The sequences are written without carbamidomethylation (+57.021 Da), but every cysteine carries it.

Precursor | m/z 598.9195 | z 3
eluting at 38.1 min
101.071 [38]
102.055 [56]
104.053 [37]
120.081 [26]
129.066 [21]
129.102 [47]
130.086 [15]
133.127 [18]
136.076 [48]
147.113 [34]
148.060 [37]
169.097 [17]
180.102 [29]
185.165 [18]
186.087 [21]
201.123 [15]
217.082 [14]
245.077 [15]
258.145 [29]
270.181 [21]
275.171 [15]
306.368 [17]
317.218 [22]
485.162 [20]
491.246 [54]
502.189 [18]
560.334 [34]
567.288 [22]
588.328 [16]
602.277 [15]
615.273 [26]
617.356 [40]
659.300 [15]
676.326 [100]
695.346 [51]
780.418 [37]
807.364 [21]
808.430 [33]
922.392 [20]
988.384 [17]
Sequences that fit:
  N[Deamidated]SGQNLEEDMGQSEQK: tentative
  NSGQN[Deamidated]LEEDMGQSEQK: speculative
  NSGQ[Deamidated]NLEEDMGQSEQK: speculative
Source protein: GrpE protein homolog 1, mitochondrial (GRPEL1, Q9HAV7); Protein positions: 35-50
Peak annotations, assuming the first: 101.071: immonium Q | 102.055: immonium E | 104.053: immonium M | 129.102: y1-H2O+ | 130.086: y1-NH3+ | 147.113: y1+ | 258.145: y2-NH3+ | 275.171: y2+ | 485.162: b5-NH3+ | 491.246: y4+ | 502.189: b5+ | 602.277: y5-NH3+ | 615.273: b6+ | 659.300: y6-NH3+ | 676.326: y6+ | 807.364: y7+ | 922.392: y8+ | 988.384: b9+

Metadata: The sample analysed here came from Homo sapiens. Conditions of this sample: material: T lymphocyte nuclei; silac mix: resting vs IL-2 stimulated 5 min. Protease: trypsin. Peptides were fragmented with HCD.